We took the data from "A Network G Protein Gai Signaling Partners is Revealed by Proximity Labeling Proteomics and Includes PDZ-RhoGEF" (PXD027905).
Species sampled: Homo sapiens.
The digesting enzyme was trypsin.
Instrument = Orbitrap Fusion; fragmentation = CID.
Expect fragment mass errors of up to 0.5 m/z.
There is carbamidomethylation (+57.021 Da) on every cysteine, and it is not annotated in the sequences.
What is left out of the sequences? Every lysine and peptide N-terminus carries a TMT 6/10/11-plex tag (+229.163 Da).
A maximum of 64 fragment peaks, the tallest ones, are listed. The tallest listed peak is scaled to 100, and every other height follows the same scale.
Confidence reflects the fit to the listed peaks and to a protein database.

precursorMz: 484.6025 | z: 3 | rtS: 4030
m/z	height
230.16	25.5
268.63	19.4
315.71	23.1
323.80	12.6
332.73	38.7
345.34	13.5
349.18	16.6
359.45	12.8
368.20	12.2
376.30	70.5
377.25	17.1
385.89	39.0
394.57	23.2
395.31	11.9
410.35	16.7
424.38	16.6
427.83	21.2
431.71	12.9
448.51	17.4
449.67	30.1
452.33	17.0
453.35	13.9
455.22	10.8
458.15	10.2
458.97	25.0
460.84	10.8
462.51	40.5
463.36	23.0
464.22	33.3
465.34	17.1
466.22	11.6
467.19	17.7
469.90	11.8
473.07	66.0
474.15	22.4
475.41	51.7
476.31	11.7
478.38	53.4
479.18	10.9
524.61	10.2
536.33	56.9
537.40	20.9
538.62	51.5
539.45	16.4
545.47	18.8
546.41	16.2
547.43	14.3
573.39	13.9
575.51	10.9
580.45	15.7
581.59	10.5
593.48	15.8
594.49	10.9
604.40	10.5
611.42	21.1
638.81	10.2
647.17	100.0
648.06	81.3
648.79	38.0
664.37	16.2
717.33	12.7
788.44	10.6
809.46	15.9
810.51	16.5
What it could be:
1. ETIGSAQCK: 99%
Modified residues: only the fixed ones
Molecular formula: C55[13C]8H108N14[15N]2O20S
Monoisotopic mass: 1450.7856 Da
Precursor mass error: +0.1 ppm
Bond coverage: 6 of 8
From protein: Pericentriolar material 1 protein (PCM1, Q15154)
Labelled peaks: y(1) (376.30) | y(2) (536.33) | y(3) (664.37) | y(3)++ (332.73) | y(4)++ (368.20) | b(3) (573.39) | b(4)++ (315.71) | b(5) (717.33) | b(6) (788.44) | b(7)++ (458.97) | b(8)++ (538.62) | b(6)-H2O++ (385.89) | y(1) isotope (377.25) | y(2) isotope (537.40)